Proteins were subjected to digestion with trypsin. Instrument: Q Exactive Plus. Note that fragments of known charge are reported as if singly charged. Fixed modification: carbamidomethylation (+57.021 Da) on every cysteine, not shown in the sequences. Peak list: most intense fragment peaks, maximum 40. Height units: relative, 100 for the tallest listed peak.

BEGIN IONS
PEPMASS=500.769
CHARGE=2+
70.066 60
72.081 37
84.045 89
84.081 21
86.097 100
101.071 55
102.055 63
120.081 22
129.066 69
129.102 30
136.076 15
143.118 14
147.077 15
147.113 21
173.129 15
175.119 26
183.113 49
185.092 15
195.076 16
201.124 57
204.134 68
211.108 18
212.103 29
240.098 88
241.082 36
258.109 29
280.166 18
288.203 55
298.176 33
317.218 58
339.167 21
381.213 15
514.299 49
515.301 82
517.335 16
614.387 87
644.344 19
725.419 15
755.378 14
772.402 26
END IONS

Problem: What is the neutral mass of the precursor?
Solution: Neutral mass: 999.523 Da; formula: (m/z − 1.00728) × 2.

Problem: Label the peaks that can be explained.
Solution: 147.113 [y1 +K], 204.134 [y2 +G], 317.218 [y3 +I], 517.335 [y5 +SI], 614.387 [y6 +P], 258.109 [b2 +EQ], 129.102 [y1-H2O], 725.419 [y7-H2O], 240.098 [b2-H2O], 241.082 [b2-NH3], 102.055 [a1], 173.129 [internal SI-CO], 183.113 [internal SI-H2O], 185.092 [internal PS], 201.124 [internal SI], 280.166 [internal PSI-H2O], 298.176 [internal PSI], 70.066 [imm P], 84.045 [imm E-H2O], 84.081 [imm K-NH3], 86.097 [imm L/I], 101.071 [imm Q]

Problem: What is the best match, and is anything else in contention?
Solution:
#1 EQEPSIIGK (0.99)